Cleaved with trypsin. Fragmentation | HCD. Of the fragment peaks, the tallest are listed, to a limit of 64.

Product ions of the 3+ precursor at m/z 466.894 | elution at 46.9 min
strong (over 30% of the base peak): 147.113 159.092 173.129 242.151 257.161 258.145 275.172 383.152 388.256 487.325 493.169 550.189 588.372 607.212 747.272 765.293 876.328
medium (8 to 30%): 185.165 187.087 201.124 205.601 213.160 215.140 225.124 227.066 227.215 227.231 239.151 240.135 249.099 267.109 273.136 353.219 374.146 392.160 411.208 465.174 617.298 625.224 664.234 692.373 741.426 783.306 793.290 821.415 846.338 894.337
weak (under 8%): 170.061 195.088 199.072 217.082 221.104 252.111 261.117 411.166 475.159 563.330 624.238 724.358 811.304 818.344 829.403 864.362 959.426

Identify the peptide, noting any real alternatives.
EDEHGGWTVIQK - high, 99%

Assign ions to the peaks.
388.256 y3
258.145 y2-NH3
607.212 b6-H2O
275.172 y2
487.325 y4
257.161 y2-H2O
159.092 Imm-W
147.113 y1
242.151 internal IQ
173.129 internal TV-CO
493.169 b4-H2O
550.189 b5-H2O
588.372 y5
793.290 b7-H2O
185.165 internal VI-CO
201.124 internal TV
894.337 b8-H2O
227.066 b2-H2O
625.224 b6
267.109 internal EH
249.099 internal EH-H2O
783.306 a7
213.160 internal VI
811.304 b7
195.088 internal HG
252.111 internal HGG
217.082 a2

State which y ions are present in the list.
y1, y2, y3, y4 and y5.

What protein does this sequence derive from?
Microfibril-associated glycoprotein 4-like (LOC100334800, A0A2R8PYX8), residues 66 to 77.